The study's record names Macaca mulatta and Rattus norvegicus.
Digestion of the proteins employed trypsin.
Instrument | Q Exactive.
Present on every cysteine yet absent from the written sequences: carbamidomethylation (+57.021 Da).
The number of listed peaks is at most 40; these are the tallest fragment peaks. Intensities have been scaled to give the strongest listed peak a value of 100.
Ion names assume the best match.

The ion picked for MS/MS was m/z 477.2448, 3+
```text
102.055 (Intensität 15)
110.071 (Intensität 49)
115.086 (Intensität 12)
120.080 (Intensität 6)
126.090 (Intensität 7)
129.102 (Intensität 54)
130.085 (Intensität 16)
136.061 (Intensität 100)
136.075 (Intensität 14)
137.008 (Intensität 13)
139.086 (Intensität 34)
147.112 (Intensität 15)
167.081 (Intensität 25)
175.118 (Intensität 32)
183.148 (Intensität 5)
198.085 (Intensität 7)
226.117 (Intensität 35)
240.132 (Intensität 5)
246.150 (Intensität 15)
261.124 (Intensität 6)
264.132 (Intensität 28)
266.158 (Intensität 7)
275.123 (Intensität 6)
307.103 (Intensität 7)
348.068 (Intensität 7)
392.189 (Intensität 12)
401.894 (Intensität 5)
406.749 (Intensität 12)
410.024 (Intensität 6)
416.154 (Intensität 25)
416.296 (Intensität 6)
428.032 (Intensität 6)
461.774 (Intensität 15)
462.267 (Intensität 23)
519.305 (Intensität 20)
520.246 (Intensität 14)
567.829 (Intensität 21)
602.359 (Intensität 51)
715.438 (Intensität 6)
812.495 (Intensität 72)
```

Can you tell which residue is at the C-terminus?
It is arginine (R).

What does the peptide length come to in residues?
13 residues in total.

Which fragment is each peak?
175.118 y1
416.296 y3
602.359 y5
715.438 y6
812.495 y7
406.749 y7^2
519.305 y9^2
567.829 y10^2
461.774 y8-H2O^2
462.267 y8-NH3^2
198.085 b3-H3PO4
392.189 b5-H3PO4
520.246 b6-H3PO4
102.055 E immonium

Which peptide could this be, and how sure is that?
AGS[Phospho]PPQPLGELKR (99%)

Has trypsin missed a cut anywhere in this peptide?
Yes; the enzyme missed 1, after K12.